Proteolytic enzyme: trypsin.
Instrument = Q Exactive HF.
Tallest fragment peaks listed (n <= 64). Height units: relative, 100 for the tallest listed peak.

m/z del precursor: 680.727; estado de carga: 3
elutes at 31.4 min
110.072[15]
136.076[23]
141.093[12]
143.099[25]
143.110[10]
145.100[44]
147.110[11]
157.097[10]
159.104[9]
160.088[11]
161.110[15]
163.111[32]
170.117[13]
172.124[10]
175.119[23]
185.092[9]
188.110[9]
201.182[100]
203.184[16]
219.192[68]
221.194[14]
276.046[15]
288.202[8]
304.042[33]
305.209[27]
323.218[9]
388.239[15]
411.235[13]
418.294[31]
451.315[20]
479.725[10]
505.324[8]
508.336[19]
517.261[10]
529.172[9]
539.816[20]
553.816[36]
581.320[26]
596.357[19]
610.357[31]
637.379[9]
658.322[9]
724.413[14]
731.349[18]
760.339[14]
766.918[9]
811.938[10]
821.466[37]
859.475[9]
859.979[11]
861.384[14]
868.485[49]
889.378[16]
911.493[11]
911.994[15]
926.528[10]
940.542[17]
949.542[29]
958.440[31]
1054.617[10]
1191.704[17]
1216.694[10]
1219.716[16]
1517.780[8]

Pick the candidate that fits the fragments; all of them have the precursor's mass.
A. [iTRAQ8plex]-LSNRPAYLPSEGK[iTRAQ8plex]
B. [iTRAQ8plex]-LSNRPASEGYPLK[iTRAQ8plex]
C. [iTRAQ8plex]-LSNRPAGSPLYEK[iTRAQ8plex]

It's A: [iTRAQ8plex]-LSNRPAYLPSEGK[iTRAQ8plex].

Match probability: 0.99
Annotation:
y_1 +K[iTRAQ8plex]	451.315
y_2 +G	508.336
y_3 +E	637.379
y_4 +S	724.413
y_5 +P	821.466
y_5++	411.235
y_12++	811.938
b_1 +[iTRAQ8plex]-L	418.294
b_2 +S	505.324
b_4++ +NR	388.239
b_7++ +PAY	553.816
b_8 +L	1219.716
b_8++	610.357
b_11++ +PSE	766.918
b_6-NH3	926.528
a_8	1191.704
immonium Y	136.076
tag ion	305.209